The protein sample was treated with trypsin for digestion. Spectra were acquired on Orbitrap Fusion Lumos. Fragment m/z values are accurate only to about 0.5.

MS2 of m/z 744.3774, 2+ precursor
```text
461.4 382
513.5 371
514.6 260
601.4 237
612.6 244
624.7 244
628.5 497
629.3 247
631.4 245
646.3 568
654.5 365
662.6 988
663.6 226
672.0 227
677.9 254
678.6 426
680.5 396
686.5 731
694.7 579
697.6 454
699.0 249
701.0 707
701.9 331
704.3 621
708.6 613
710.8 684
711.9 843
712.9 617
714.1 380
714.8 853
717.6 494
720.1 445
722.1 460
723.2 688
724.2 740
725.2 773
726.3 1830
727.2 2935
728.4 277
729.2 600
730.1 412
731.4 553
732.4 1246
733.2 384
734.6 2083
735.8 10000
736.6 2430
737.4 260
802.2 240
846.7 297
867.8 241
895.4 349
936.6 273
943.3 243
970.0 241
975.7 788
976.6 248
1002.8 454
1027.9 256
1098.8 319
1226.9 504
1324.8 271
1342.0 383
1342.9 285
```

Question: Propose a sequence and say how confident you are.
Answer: {"QRLDESLGQAQDK": "99%"}

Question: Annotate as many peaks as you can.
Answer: 461.4 [y4+]; 513.5 [b4+]; 646.3 [y6+]; 662.6 [b12-H2O++]; 735.8 [precursor-H2O++]; 975.7 [y9+]; 976.6 [y9+ 13C]; 1098.8 [b10+]